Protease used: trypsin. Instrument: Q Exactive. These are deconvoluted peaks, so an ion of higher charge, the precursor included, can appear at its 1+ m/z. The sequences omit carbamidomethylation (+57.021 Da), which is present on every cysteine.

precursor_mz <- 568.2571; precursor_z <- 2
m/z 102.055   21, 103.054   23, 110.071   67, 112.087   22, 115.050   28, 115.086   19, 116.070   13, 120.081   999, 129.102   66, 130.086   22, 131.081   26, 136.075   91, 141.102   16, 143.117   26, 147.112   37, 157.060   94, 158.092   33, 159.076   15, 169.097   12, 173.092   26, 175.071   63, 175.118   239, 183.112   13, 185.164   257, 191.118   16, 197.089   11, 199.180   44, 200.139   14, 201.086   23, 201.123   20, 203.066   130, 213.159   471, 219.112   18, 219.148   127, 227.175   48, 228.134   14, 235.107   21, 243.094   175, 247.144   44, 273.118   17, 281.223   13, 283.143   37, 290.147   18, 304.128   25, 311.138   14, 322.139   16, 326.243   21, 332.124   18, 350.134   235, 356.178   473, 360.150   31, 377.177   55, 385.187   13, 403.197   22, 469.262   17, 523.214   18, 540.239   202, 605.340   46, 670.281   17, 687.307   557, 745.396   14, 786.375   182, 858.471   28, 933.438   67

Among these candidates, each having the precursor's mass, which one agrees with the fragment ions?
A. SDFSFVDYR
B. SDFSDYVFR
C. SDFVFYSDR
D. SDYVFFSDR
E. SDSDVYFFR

Choose C, SDFVFYSDR. b and y ions with a match: 5 for A, 5 for B, 9 for C, 5 for D and 4 for E.

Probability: 99%
Fragment annotation: 175.12: y1 +R, 290.15: y2 +D, 377.18: y3 +S, 540.24: y4 +Y, 687.31: y5 +F, 786.38: y6 +V, 933.44: y7 +F, 203.07: b2 +SD, 350.13: b3 +F, 158.09: y1-NH3, 273.12: y2-NH3, 360.15: y3-NH3, 523.21: y4-NH3, 670.28: y5-NH3, 332.12: b3-H2O, 175.07: a2, 322.14: a3, 219.15: FV-CO internal, 247.14: FV internal, 283.14: FY-CO internal, 311.14: FY internal, 112.09: immonium R-NH3, 120.08: immonium F, 136.08: immonium Y